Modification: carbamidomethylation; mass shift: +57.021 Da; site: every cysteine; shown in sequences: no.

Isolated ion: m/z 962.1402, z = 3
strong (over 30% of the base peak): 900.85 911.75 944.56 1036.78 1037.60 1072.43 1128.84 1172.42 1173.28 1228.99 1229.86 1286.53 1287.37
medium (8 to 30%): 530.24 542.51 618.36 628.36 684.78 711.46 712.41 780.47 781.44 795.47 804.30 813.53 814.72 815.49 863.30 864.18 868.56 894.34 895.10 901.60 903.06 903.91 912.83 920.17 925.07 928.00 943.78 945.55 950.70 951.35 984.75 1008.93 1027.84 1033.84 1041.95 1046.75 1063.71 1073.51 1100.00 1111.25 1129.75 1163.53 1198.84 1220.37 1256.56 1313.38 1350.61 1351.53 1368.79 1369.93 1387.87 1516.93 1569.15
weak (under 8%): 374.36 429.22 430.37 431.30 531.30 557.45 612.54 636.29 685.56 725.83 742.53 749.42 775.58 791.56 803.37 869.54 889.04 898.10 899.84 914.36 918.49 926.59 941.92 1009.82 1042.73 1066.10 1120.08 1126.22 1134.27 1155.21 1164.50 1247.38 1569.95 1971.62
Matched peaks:
- y3, 374.36
- y5, 618.36
- y7, 868.56
- y11, 1368.79
- y12++, 749.42
- y15++, 863.30
- y16++, 911.75
- y18++, 1036.78
- y19++, 1072.43
- y20++, 1128.84
- y21++, 1172.42
- y22++, 1228.99
- y23++, 1286.53
- y24+++, 900.85
- b4, 429.22
- b5, 542.51
- b7, 742.53
- b8, 813.53
- b10, 1063.71
- b14, 1387.87
- b15, 1516.93
- b19++, 1008.93
- b21++, 1134.27
- b22++, 1198.84
- b23++, 1256.56
- b6-NH3, 612.54
- b8-H2O, 795.47
- b23-H2O++, 1247.38
- y24++ or y11-H2O, 1350.61
- b8 13C, 814.72
- y7 13C, 869.54
Interpretation: NAKDLSLAYSPGVAEPCKDIHEDINK - very strong
Modified residues: only the fixed ones
Calculated mass: 2883.4073 Da
Precursor mass error: -2.9 ppm
Share of listed intensity explained: 49%
Bonds covered: 15 of 25
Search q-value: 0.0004
Source protein: Bifunctional malic/malolactic enzyme (ytsJ, O34962)
Protein positions: 28-53
Precursor neutral mass: 2883.399 Da
Stretches of unproven order: N1-A2, Y9-S10, G12-A14, P16-D19, I20-H21, I24-K26

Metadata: The origin of the sample is Bacillus subtilis subsp. subtilis str. 168. Conditions of this sample: strain: 168 trp+; material: cells (intracellular proteins); extract: Arg-C digest; method: LTQ Orbitrap Elite, CID. Dissociation method: CID. MS2 resolution: low (0.5 m/z tolerance).